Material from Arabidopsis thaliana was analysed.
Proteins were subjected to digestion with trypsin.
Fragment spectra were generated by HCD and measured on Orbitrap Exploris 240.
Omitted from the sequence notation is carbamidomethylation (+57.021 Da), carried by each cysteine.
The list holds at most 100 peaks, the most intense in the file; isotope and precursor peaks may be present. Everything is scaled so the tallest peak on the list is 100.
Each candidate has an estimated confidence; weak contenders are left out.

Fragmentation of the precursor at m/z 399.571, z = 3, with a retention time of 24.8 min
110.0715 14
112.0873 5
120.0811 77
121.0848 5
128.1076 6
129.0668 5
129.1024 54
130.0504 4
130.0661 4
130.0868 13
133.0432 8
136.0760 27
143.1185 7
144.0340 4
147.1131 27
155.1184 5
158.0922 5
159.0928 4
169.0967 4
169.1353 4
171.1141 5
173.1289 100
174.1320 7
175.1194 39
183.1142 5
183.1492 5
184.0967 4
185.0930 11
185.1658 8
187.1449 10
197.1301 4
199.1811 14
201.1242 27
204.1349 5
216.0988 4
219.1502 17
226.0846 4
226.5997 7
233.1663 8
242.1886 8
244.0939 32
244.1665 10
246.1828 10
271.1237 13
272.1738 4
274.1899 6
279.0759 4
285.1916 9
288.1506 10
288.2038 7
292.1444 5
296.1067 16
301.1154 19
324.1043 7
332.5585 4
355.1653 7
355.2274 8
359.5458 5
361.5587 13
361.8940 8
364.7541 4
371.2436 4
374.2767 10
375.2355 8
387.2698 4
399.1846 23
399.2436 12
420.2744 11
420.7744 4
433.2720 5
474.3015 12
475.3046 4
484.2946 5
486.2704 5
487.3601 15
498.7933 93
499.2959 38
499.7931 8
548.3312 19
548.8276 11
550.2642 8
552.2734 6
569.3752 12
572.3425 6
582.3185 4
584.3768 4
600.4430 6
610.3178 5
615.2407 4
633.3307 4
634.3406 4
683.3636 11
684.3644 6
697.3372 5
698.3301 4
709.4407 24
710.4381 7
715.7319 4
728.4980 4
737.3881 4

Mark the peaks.
175.1194 y1 | 288.2038 y2 | 387.2698 y3 | 709.4407 y6 | 355.2274 y6^2+ | 433.2720 y7^2+ | 498.7933 y8^2+ | 548.3312 y9^2+ | 201.1242 b2 | 158.0922 y1-NH3 | 183.1142 b2-H2O | 173.1289 a2 | 112.0873 Imm-R-NH3 | 174.1320 a2 iso1 | 499.2959 y8^2+ iso1 | 499.7931 y8^2+ iso2 | 548.8276 y9^2+ iso1 | 710.4381 y6 iso1

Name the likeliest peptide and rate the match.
{"TVMRPPQVLR": "firm"}

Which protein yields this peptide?
Eukaryotic translation initiation factor 2 subunit beta (EIF2B, Q41969), residues 143 to 152 (not unique: other genes encoding it, 1).